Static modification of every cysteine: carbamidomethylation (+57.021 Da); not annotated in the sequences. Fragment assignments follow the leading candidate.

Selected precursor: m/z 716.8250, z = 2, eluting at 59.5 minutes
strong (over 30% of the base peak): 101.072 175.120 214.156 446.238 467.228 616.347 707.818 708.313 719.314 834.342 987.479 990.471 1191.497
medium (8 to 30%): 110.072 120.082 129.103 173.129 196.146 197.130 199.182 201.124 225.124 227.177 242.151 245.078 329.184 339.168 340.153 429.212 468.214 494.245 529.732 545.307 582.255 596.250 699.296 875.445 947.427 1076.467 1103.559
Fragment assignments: 175.120 is y1 +R, 467.228 is y3 +YE, 582.255 is y4 +D, 719.314 is y5 +H, 834.342 is y6 +D, 947.427 is y7 +I, 1076.467 is y8 +E, 1191.497 is y9 +D, 596.250 is y9(2+), 242.151 is b2 +QI, 529.732 is y8-18(2+), 225.124 is b2-17, 339.168 is b3-18, 340.153 is b3-17, 468.214 is b4-18, 101.072 is a1, 214.156 is a2, 329.184 is a3, 707.818 is precursor-18(2+), 708.313 is precursor-17(2+), 245.078 is internal-DE, 110.072 is imm. H
Ranked matches:
1. QIDEIDHDYER | 99%
Molecular formula: C60H89N17O24; Precursor mass error: +6.1 ppm; Explained intensity: 62%; Order not shown by the fragments: Q1-I2, Y9-E10

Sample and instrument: The biological source of the sample is Homo sapiens. Sample conditions: strain: HEK293T; material: cells; genotype: overexpression of Flag-tagged human RIPK1; treatment: anti-Flag pull-down of Flag-RIPK1; extract: anti-Flag immunoprecipitate, in-gel tryptic digest. The sample was digested using trypsin. Spectra were recorded on Orbitrap Fusion using HCD fragmentation.